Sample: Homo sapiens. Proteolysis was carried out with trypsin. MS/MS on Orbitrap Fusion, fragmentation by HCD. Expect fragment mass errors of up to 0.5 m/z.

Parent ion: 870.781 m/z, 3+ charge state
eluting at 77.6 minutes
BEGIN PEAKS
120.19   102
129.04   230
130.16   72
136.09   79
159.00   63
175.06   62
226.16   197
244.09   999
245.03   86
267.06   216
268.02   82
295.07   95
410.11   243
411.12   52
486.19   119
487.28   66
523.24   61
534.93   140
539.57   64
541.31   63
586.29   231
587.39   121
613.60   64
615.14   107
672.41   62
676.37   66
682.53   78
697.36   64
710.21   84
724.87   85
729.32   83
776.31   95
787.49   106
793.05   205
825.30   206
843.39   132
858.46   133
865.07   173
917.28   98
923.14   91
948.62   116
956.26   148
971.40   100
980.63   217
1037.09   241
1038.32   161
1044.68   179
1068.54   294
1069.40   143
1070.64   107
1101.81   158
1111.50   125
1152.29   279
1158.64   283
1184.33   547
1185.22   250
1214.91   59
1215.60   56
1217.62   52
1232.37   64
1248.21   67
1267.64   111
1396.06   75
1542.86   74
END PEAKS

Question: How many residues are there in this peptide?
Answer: It contains 22 residues.

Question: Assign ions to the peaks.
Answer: y2 (244.09), b20²⁺ (1184.33), y10 (1068.54), y20²⁺ (1158.64), b3 (410.11), y1-H2O (129.04), y17²⁺ (980.63), a2 (267.06), y2-H2O (226.16), y18²⁺ (1044.68), parent-H2O³⁺ (865.07), y10 iso1 (1069.40), y10²⁺ (534.93), y8 (858.46), y15²⁺ (843.39), y9²⁺ (486.19), b10 (1267.64), y9 (971.40), b2 (295.07), y7 (729.32), b12 (1542.86), b4 (523.24), y11 (1215.60), b3 iso1 (411.12)

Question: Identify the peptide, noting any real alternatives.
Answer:
1) FFDLQM(+15.99)QLLDKFPIEGGQKDPK, probability 99%

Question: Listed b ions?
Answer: b2, b3, b4, b10, b12 and b20.

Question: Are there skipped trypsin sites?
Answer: 2 left uncut: after K11 and K19.

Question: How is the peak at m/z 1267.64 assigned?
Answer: What appears at m/z 1267.64 is b10, namely the first 10 residues (FFDLQMQLLD), charge 1+.

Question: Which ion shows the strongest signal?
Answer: The ion observed at m/z 244.09 is y2. It represents the last 2 residues (PK), charge 1+.